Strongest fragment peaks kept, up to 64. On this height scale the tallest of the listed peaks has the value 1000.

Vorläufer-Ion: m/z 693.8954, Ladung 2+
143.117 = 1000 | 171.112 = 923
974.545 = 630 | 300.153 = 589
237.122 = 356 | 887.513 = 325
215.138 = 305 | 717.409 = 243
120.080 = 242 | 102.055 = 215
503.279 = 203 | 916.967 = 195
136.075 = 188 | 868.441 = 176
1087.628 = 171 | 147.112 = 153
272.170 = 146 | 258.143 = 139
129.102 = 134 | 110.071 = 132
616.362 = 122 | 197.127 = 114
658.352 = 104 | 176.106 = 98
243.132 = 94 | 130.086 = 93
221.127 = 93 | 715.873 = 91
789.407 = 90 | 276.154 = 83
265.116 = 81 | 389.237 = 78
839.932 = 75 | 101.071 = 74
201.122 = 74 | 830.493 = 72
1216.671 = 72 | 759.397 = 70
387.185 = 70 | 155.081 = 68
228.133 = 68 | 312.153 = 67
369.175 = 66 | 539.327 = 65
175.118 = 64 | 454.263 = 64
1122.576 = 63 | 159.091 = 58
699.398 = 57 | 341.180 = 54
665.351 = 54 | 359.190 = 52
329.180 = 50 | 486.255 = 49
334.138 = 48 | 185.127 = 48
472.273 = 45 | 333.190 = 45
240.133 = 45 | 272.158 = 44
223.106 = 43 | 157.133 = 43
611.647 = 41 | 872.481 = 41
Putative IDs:
1) GIEISGLTLNLEK [99%]
Chemical formula: C61H107N15O21; Theoretical neutral mass: 1385.7766 Da; Mass error: -0.3 ppm; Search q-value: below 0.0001; From protein: Dihydrolipoyl dehydrogenase (DLD, A0A671UEK6); Protein positions: 109-121; Species: Sparus aurata; Order not fixed by the main ion series: G1-I2
Fragment annotation:
143.117 = 1000 <a2> | 171.112 = 923 <b2>
974.545 = 630 <y9> | 300.153 = 589 <b3>
237.122 = 356 <none> | 887.513 = 325 <y8>
215.138 = 305 <internal-LT> | 717.409 = 243 <y6>
120.080 = 242 <none> | 102.055 = 215 <immonium E>
503.279 = 203 <y4> | 916.967 = 195 <none>
136.075 = 188 <none> | 868.441 = 176 <none>
1087.628 = 171 <y10> | 147.112 = 153 <y1>
272.170 = 146 <none> | 258.143 = 139 <y2-H2O>
129.102 = 134 <y1-H2O> | 110.071 = 132 <none>
616.362 = 122 <y5> | 197.127 = 114 <internal-LT-H2O>
658.352 = 104 <none> | 176.106 = 98 <none>
243.132 = 94 <internal-IE> | 130.086 = 93 <y1-NH3>
221.127 = 93 <none> | 715.873 = 91 <none>
789.407 = 90 <none> | 276.154 = 83 <y2>
265.116 = 81 <none> | 389.237 = 78 <y3>
839.932 = 75 <none> | 101.071 = 74 <none>
201.122 = 74 <internal-IS> | 830.493 = 72 <y7>
1216.671 = 72 <y11> | 759.397 = 70 <none>
387.185 = 70 <internal-EISG> | 155.081 = 68 <none>
228.133 = 68 <internal-LN> | 312.153 = 67 <none>
369.175 = 66 <none> | 539.327 = 65 <none>
175.118 = 64 <none> | 454.263 = 64 <none>
1122.576 = 63 <none> | 159.091 = 58 <none>
699.398 = 57 <y6-H2O> | 341.180 = 54 <none>
665.351 = 54 <none> | 359.190 = 52 <internal-SGLT>
329.180 = 50 <internal-TLN> | 486.255 = 49 <y4-NH3>
334.138 = 48 <none> | 185.127 = 48 <none>
472.273 = 45 <none> | 333.190 = 45 <none>
240.133 = 45 <none> | 272.158 = 44 <a3>
223.106 = 43 <none> | 157.133 = 43 <none>
611.647 = 41 <none> | 872.481 = 41 <none>

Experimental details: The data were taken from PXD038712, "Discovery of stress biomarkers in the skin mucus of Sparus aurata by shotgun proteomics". In terms of species, the sample is from Sparus aurata. The sample: material: skin mucus; treatment: hypoxia. The digestion used trypsin. Measurements were performed with Q Exactive as the instrument.